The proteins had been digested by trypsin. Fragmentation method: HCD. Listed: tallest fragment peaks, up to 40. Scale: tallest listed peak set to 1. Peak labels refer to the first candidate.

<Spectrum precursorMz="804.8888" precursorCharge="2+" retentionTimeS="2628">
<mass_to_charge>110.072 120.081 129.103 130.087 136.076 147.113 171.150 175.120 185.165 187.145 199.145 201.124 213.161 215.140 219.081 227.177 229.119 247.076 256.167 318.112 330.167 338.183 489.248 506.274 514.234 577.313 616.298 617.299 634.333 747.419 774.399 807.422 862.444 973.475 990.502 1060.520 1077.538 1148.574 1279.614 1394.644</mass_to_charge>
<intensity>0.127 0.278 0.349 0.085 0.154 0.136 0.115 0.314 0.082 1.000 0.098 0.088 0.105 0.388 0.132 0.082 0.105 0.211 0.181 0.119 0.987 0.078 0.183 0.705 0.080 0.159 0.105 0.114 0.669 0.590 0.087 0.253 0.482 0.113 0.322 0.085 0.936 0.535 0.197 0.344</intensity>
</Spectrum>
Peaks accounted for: 175.120 is y1+ +R, 338.183 is y2+ +Y, 506.274 is y4+ +PA, 577.313 is y5+ +A, 634.333 is y6+ +G, 747.419 is y7+ +L, 862.444 is y8+ +D, 990.502 is y9+ +Q, 1077.538 is y10+ +S, 1148.574 is y11+ +A, 1279.614 is y12+ +M, 1394.644 is y13+ +D, 215.140 is b2+ +TL, 330.167 is b3+ +D, 489.248 is y4-NH3+, 973.475 is y9-NH3+, 514.234 is b5-H2O+, 187.145 is a2+, 201.124 is internal LD-CO, 219.081 is internal DM-CO, 229.119 is internal LD, 247.076 is internal DM, 318.112 is internal DMA, 136.076 is imm(Y)
Top candidate: TLDMASQDLGAPAYR
Estimated probability: 99%
Lower-ranked matches: none close
Mods: none
Molecular formula: C68H109N19O24S
Calculated mass: 1607.7614 Da
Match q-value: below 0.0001
Neutral mass: 1607.763 Da
Stretches of unproven order: T1-L2, P12-A13